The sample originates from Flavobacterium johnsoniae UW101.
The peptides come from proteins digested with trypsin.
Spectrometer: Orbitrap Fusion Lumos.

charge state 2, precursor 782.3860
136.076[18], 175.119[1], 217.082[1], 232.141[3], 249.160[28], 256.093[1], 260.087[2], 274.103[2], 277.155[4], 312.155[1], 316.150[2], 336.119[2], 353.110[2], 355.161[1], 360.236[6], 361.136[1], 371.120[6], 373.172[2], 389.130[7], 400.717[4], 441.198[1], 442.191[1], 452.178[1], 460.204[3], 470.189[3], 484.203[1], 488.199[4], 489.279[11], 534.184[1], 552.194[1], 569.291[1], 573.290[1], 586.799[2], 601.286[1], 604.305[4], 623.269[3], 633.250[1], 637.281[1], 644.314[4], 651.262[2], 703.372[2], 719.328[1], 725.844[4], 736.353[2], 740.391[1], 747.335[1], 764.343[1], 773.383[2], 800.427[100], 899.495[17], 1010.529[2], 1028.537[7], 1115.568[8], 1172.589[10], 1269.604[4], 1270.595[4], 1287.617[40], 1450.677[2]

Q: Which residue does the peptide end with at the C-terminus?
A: Arginine, R.

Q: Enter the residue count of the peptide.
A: 14 residues.

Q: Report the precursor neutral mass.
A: 1562.757 Da, where the mass equals 2 times (m/z − 1.00728).

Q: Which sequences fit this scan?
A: LYN[Deamidated]GSEVPVDEKGR
Reliability: high, 99%
Alternative assignments: n/a

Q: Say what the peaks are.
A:
136.076  imm(Y)
175.119  y1+
217.082  int. SE
232.141  y2+
249.160  a2+
256.093  int. GSE-H2O
260.087  int. N[Deamidated]GS
274.103  int. GSE
277.155  b2+
312.155  int. PVD
316.150  int. SEV
336.119  int. YN[Deamidated]G
355.161  int. DEK-H2O
360.236  y3+
373.172  int. DEK
389.130  int. N[Deamidated]GSE
400.717  y7++
441.198  int. PVDE
489.279  y4+
569.291  int. PVDEK
586.799  y11++
604.305  y5+
644.314  y12++
703.372  y6+
725.844  y13++
736.353  a7+
764.343  b7+
773.383  parent-H2O++
800.427  y7+
899.495  y8+
1010.529  y9-H2O+
1028.537  y9+
1115.568  y10+
1172.589  y11+
1269.604  y12-H2O+
1270.595  y12-NH3+
1287.617  y12+
1450.677  y13+

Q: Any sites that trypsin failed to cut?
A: The sequence shows 1: after K12.

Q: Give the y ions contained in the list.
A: y1, y2, y3, y4, y5, y6, y7, y8, y9, y10, y11, y12 and y13.